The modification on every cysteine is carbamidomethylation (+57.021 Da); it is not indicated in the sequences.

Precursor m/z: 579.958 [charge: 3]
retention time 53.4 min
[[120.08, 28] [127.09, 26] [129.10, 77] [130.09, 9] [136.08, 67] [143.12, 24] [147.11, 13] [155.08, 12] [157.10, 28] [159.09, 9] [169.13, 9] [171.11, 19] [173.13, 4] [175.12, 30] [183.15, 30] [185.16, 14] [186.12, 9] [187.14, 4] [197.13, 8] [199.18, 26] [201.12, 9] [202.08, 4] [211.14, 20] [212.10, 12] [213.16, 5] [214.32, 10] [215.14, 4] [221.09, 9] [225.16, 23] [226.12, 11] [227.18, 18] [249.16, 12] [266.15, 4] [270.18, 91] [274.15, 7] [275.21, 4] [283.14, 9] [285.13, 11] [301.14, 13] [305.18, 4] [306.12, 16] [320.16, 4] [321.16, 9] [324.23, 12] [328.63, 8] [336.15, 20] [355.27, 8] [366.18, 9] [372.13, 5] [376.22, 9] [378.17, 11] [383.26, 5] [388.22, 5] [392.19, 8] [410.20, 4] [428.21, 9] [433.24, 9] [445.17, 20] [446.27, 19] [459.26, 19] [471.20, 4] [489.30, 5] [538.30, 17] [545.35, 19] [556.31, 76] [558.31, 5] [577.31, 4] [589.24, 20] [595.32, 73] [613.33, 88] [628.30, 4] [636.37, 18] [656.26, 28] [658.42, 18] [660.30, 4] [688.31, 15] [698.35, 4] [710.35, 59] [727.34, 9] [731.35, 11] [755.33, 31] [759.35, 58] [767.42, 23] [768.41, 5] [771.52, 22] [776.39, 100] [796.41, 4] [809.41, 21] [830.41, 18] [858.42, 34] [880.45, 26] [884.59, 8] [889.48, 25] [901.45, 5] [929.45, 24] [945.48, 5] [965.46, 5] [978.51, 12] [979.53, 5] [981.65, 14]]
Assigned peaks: 175.12 is y1 +R; 538.30 is y4 +SLY; 595.32 is y5 +G; 710.35 is y6 +D; 809.41 is y7 +V; 880.45 is y8 +A; 979.53 is y9 +V; 589.24 is b5; 688.31 is b6 +V; 759.35 is b7 +A; 858.42 is b8 +V; 929.45 is b9 +A; 321.16 is y2-NH3; 577.31 is y5-H2O; 336.15 is b6-NH3++; 731.35 is a7; 901.45 is a9; 270.18 is int(VAV); 136.08 is immonium Y
Interpretation: MGREDVAVAVDGSLYR
Confidence: very high, 99%
Other contenders: none found
PTMs: none
Theoretical neutral mass: 1736.8516 Da
Explained intensity: 32%
Bond coverage: 9 of 15
Protein: Phosphotransferase (DPMN_066706, A0A9D3YYE7)
Protein's organism: Dreissena polymorpha
Observed mass: 1736.852 Da

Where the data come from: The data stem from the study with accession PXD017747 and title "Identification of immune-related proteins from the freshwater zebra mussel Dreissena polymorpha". The sample was taken from Dreissena polymorpha. For digestion, trypsin was used. The instrument was Q Exactive HF.